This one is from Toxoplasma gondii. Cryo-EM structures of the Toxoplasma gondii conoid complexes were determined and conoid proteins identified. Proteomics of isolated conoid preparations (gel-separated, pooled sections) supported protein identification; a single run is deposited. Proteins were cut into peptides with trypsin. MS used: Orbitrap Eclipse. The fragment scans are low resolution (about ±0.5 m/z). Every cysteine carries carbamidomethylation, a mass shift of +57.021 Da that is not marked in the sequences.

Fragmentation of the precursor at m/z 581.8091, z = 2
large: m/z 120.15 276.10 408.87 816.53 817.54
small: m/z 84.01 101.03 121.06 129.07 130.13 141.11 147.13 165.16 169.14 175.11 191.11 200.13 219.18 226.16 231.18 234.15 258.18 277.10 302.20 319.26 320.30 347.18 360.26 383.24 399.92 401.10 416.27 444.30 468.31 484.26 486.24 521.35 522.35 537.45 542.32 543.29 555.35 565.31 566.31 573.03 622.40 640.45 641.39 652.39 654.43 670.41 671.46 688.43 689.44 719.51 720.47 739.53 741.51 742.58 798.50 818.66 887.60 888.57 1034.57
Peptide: GAFAPPTSTVSK (prob. 99%)
Modified residues: none | Formula: C52H83N13O17 | Theoretical neutral mass: 1161.6030 Da | Bond coverage: 8 of 11 | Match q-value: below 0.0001 | From protein: Uncharacterized protein (TGME49_224700, S8F0H4) | Position in protein: 525-536 | Stretches of unproven order: G1-A2, S8-V10
Peak identities: 147.13 y_1, 234.15 y_2, 521.35 y_5, 622.40 y_6, 719.51 y_7, 360.26 y_7^2+, 816.53 y_8, 408.87 y_8^2+, 887.60 y_9, 1034.57 y_10, 276.10 b_3, 347.18 b_4, 798.50 y_8-H2O, 101.03 a_2, 319.26 a_4, 573.03 p-H2O^2+, 120.15 Imm-F, 720.47 y_7 isotope, 817.54 y_8 isotope, 888.57 y_9 isotope